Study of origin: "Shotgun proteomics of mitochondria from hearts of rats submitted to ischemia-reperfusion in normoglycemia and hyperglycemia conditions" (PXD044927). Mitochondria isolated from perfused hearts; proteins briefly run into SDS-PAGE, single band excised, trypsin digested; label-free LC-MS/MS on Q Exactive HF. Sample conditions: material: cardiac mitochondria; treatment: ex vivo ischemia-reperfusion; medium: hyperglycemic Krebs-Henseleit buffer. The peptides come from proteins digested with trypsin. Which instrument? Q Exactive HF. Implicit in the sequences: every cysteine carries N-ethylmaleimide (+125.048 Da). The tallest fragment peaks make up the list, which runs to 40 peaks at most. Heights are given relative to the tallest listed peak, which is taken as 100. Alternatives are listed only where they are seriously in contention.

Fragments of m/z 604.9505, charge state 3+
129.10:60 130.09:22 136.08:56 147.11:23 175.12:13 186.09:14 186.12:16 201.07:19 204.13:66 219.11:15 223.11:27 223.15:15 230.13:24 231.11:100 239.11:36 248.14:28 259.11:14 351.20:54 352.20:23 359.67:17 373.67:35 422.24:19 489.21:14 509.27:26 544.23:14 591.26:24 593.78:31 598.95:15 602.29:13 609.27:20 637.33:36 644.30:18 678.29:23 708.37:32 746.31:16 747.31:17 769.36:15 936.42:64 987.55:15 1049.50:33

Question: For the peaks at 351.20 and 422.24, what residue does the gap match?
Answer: Difference 71.04, in line with alanine (A) (residue mass 71.04).

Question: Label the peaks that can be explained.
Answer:
y1-H2O 129.10
y1-NH3 130.09
immonium Y 136.08
y1 147.11
y2-H2O 186.12
y2 204.13
internal-TH 239.11
a2 248.14
b2-NH3 259.11
y3 351.20
internal-THI 352.20
b6-H2O++ 373.67
y4 422.24
internal-SYTH 489.21
y5 509.27
b8-H2O++ 544.23
y11++ 593.78
p-H2O+++ 598.95
b5-H2O 609.27
y7 637.33
y12++ 644.30
y8 708.37
b6-NH3 747.31
y14++ 769.36
y9 936.42
y10 1049.50

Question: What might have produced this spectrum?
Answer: QFSYTHICAGASAFGK
Match probability: 99%

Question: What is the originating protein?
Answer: Electron transfer flavoprotein subunit alpha, mitochondrial (Etfa, P13803), residues 102 to 117.

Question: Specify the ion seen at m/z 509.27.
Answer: At m/z 509.27 the ion is y5, which denotes the last 5 residues (SAFGK), charge 1+.

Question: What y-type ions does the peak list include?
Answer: y1, y2, y3, y4, y5, y7, y8, y9, y10, y11, y12 and y14.